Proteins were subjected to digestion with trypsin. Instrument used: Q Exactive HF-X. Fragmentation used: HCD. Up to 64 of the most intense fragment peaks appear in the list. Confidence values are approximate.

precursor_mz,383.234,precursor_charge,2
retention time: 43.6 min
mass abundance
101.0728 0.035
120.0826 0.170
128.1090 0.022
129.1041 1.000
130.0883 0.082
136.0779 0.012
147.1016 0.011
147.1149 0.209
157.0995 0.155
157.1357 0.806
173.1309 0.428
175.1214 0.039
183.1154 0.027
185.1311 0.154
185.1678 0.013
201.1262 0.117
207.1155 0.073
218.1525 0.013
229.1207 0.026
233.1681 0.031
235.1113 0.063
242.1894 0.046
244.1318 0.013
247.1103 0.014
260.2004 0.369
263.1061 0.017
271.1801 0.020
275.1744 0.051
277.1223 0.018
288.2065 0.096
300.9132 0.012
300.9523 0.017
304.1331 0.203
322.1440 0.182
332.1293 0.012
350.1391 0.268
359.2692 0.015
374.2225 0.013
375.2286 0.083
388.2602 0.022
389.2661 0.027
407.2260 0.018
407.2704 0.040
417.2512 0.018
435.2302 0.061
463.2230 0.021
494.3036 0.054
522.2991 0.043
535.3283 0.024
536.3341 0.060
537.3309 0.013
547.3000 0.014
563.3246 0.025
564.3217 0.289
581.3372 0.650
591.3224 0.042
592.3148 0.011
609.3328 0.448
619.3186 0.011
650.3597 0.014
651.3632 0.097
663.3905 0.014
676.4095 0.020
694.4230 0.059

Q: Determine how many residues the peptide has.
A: Its length is 7 residues.

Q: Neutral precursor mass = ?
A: (m/z − 1.00728) × 2 = 764.453 Da.

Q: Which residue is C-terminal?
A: K, that is, lysine.

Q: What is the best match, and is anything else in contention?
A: ALSSFIK
Est. probability: 99%

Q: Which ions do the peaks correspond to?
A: 120.0826: immonium F; 129.1041: y1-H2O; 130.0883: y1-NH3; 147.1149: y1; 157.1357: a2; 185.1311: b2; 242.1894: y2-H2O; 260.2004: y2; 304.1331: internal SSF-H2O; 322.1440: internal SSF; 407.2704: y3; 435.2302: internal LSSF; 494.3036: y4; 563.3246: y5-H2O; 581.3372: y5; 676.4095: y6-H2O; 694.4230: y6
Apparently also in the isolation window: GVSFDLK, 2+, precursor 383.22. Ions: 157.0995: b2; 244.1318: b3; 375.2286: y3; 522.2991: y4; 609.3328: y5; 619.3186: b6